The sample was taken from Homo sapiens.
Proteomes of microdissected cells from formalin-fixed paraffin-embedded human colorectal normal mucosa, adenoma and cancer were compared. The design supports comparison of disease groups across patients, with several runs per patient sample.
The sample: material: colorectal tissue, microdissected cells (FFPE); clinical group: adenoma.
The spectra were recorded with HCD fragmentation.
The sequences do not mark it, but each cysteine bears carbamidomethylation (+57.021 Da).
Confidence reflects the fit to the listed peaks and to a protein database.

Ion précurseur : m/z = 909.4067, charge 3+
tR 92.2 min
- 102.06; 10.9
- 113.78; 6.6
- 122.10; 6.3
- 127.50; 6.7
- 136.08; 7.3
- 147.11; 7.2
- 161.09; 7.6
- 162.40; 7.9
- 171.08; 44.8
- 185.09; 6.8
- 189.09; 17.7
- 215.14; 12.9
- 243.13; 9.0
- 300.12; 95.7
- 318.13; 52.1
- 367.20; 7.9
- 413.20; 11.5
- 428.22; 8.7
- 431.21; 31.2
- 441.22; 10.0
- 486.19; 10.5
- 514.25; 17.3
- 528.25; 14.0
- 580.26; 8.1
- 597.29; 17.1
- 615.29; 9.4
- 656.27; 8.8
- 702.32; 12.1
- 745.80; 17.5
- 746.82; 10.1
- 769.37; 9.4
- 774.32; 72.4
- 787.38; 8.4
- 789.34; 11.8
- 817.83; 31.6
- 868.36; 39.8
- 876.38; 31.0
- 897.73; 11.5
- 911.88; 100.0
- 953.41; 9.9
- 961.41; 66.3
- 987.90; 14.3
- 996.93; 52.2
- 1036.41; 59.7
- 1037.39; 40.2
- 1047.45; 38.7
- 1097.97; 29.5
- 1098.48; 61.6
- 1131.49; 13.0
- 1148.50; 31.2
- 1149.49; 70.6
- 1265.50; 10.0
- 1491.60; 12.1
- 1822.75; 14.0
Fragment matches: y3 = 441.22, y4 = 528.25, y5 = 615.29, y6 = 702.32, y7 = 789.34, y8 = 876.38, y9 = 1036.41, y10 = 1149.49, y13^2 = 745.80, y14^2 = 774.32, y15^2 = 817.83, y16^2 = 868.36, y17 = 1822.75, y17^2 = 911.88, y18^2 = 961.41, y19^2 = 996.93, y20^2 = 1047.45, y21^2 = 1097.97, y22^2 = 1148.50, b2 = 189.09, b3 = 318.13, b4 = 431.21, y10-H2O = 1131.49, b2-H2O = 171.08, b3-H2O = 300.12, b4-H2O = 413.20, b5-H2O = 514.25, b8-H2O = 787.38, a2 = 161.09, internal LT = 215.14, internal EL = 243.13, immonium E = 102.06, y21^2 iso1 = 1098.48
Possible sequences:
  STELTTTAVSTSGPEDICSSSSSHER - 99%
Modified residues: only the fixed ones
Monoisotopic mass: 2725.1985 Da
From protein: Golgi reassembly-stacking protein 1 (GORASP1, Q9BQQ3)
Taxon: Homo sapiens
Precursor neutral mass: 2725.198 Da
Stretches of unproven order: S1-T2, P14-D16, H24-R26